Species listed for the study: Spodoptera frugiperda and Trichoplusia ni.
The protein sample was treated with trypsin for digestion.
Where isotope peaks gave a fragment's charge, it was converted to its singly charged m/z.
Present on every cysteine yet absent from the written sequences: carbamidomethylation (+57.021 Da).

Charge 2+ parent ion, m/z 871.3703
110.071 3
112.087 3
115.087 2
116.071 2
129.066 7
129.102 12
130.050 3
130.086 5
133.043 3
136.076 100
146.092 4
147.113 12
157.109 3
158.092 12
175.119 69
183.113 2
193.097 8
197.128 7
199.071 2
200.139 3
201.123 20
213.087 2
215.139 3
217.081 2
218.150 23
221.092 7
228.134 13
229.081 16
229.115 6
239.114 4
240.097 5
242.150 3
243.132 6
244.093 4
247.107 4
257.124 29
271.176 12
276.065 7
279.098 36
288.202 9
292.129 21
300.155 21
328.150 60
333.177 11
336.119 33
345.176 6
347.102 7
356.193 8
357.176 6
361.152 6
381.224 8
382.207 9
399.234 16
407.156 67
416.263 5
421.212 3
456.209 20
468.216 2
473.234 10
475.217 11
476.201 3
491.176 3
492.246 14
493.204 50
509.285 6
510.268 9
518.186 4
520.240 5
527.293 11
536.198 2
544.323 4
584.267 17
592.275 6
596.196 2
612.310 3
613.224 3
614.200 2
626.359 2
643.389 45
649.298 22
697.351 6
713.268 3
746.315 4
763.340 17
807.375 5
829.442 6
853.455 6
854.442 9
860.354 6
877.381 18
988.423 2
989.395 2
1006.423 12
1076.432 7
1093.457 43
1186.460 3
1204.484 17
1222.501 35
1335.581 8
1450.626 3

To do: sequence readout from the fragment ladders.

Converting the precursor at m/z 871.3703 (2+) to neutral mass gives 1740.726 Da.

y ladder as read from the C-terminus, with water plus a proton (19.018) as the base:
y1 147.113: +128.095 = K
y2 218.150: +71.037 = A
y3 333.177: +115.027 = D
y4 493.204: +160.027 = C(+57.02)
y5 592.275: +99.071 = V
y6 649.298: +57.023 = G
y7 763.340: +114.042 = N
y8 877.381: +114.041 = N
y9 1006.423: +129.042 = E
y11 1222.501: +216.078 = a gap that fits D + T, or E + S (order open)
y12 1335.581: +113.080 = L/I
Subtracting the last y ion from MH+: 406.15 = an unresolved gap

b series read N-terminus first; origin at a proton (1.007):
b(n) 129.066: +128.059 = a gap that fits Q, or A + G (order open)
b(n) 292.129: +163.063 = Y
b(n) 407.156: +115.027 = D
b(n) 520.240: +113.084 = L/I

Sequence with mass gaps: (128.059 Da)YDL(216.078 Da)ENNGVCDAK. L stands for leucine or isoleucine, which have the same mass.

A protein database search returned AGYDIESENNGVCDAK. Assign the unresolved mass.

AG weighs 128.059, for the gap of 128.059.
ES weighs 216.075, for the gap of 216.078.
Total: 1740.726 Da calculated, 1740.726 Da from the precursor.

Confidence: firm
Interpreted peaks: y1 = 147.113, y2 = 218.150, y3 = 333.177, y4 = 493.204, y5 = 592.275, y6 = 649.298, y7 = 763.340, y8 = 877.381, y9 = 1006.423, y11 = 1222.501, y12 = 1335.581, b2 = 129.066, b3 = 292.129, b4 = 407.156, b5 = 520.240, y1-H2O = 129.102, y1-NH3 = 130.086, y2-H2O = 200.139, y2-NH3 = 201.123, y7-NH3 = 746.315, y8-NH3 = 860.354, y9-H2O = 988.423, y9-NH3 = 989.395, y11-H2O = 1204.484, a5 = 492.246, internal GY-CO = 193.097, internal ES-H2O = 199.071, internal IE-CO = 215.139, internal ES = 217.081, internal GY = 221.092, internal IE = 243.132, internal EN = 244.093, internal CD = 276.065, internal YD = 279.098, internal GYD = 336.119, internal CDA = 347.102, immonium C(cam) = 133.043, immonium Y = 136.076